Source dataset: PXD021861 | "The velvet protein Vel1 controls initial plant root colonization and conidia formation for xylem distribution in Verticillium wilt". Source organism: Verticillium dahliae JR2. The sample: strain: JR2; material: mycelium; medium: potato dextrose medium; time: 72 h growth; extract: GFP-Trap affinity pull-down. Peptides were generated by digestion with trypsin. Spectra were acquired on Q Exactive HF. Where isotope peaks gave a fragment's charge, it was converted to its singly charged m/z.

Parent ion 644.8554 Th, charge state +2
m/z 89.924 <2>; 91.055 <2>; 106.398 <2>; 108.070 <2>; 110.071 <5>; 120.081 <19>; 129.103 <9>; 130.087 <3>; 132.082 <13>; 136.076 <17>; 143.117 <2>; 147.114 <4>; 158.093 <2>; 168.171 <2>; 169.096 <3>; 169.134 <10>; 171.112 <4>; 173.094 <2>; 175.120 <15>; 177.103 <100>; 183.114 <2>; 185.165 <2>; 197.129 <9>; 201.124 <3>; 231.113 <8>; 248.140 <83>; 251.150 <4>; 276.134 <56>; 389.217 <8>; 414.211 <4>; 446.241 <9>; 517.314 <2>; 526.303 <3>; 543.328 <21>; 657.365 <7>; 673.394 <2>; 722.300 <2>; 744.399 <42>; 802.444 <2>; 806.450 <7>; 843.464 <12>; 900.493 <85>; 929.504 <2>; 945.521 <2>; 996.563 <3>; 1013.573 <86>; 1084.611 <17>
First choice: (cam)-FALGVSNPSALR - 80%
Peaks accounted for: 120.08: imm. F, 143.12: int(LG-CO), 158.09: y1-NH3, 171.11: int(LG), 175.12: y1, 177.10: a1, 248.14: a2, 276.13: b2, 389.22: b3, 446.24: b4, 526.30: y5-NH3, 543.33: y5, 657.37: y6, 744.40: y7, 843.46: y8, 900.49: y9, 996.56: y10-NH3, 1013.57: y10, 1084.61: y11